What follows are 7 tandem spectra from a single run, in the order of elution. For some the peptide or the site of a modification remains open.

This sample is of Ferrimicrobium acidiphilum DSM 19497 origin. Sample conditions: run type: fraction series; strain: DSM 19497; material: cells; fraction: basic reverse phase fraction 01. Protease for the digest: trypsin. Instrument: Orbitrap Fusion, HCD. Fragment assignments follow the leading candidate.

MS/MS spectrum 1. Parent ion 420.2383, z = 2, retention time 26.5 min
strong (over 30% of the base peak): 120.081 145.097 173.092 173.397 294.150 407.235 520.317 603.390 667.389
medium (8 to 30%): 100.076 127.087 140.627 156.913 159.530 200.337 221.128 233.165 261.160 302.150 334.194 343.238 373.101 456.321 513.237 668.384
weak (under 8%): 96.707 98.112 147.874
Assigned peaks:
imm. F	120.081
a2	145.097
b2	173.092
internal FL-CO	233.165
internal FL	261.160
y2	294.150
b3-H2O	302.150
y5++	334.194
y3-CH4SO	343.238
y3	407.235
y4-CH4SO	456.321
y4	520.317
y5-CH4SO	603.390
y5	667.389
Suggested sequence: ATFLLM[Oxidation]K
Match confidence: 70%
Other contenders: something unlisted - 30%

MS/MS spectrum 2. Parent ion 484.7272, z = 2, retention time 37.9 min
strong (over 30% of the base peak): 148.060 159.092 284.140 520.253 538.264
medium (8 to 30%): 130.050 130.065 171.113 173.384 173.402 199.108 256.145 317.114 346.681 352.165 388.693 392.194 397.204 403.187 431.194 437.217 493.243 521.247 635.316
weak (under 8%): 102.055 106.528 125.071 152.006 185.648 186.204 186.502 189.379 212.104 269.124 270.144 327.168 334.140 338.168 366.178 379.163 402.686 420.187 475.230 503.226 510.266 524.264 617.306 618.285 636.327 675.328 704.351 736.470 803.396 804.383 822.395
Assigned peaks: no assignments
Suggested sequence: no reliable match

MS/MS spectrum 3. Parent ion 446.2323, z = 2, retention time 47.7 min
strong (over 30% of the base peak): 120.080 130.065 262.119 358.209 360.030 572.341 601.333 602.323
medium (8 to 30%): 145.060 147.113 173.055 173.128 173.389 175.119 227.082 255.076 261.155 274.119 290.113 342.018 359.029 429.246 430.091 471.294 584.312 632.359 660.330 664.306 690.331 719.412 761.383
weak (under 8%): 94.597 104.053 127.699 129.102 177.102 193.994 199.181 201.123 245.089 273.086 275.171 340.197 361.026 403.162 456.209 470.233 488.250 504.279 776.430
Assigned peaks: no assignments
Suggested sequence: unknown

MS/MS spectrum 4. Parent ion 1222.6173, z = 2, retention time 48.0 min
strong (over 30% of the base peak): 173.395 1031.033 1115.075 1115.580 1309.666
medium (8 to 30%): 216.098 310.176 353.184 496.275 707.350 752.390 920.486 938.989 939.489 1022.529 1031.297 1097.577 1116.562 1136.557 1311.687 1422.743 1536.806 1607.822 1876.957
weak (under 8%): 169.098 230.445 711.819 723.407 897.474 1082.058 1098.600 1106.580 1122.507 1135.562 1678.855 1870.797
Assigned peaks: no assignments
Suggested sequence: not identified

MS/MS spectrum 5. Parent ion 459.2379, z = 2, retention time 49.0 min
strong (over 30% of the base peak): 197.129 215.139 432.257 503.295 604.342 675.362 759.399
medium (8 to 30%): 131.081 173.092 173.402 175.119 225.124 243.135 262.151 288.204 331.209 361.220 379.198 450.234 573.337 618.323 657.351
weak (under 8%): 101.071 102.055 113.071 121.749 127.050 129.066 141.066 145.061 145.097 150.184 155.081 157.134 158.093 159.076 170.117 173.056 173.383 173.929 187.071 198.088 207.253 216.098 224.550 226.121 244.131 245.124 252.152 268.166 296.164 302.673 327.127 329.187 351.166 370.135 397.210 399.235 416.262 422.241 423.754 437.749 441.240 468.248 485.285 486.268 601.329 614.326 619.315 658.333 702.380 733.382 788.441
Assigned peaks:
imm. Q	101.071
a1	102.055
y1-NH3	158.093
y1	175.119
a2	215.139
b2-H2O	225.124
b2	243.135
y4++	252.152
y2	288.204
y3-NH3	399.235
y3	416.262
precursor-H2O++	450.234
y4-H2O	485.285
y4-NH3	486.268
y4	503.295
y5	618.323
Suggested sequence: ELGDSQIR
Match confidence: 98%
Mods: none
Elemental formula: C37H64N12O15
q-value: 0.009
Organism: Ferrimicrobium acidiphilum

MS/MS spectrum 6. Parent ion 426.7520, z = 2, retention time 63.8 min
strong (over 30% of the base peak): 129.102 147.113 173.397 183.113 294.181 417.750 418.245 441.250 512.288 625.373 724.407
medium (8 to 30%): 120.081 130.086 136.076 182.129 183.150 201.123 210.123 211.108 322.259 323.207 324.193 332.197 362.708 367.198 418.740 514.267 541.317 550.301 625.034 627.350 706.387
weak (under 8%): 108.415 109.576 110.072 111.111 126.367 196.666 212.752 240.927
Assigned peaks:
imm. F	120.081
y1-H2O	129.102
y1-NH3	130.086
imm. Y	136.076
y1	147.113
y6++	362.708
y3	367.198
precursor-H2O++	417.750
precursor-NH3++	418.245
y4	514.267
y5	627.350
b6	706.387
y6	724.407
Suggested sequence: KPIFGYK
Match confidence: 90%
Other contenders: QVLAFFK - 5%
More than one sequence is compatible with the scan.
Mods: none
Elemental formula: C43H65N9O9
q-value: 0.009
Organism: Ferrimicrobium acidiphilum

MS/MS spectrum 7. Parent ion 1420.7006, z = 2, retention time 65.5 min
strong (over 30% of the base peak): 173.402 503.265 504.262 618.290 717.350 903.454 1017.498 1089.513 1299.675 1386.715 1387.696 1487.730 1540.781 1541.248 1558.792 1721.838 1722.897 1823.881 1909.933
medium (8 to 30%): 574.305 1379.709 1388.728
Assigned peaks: no assignments
Suggested sequence: not identified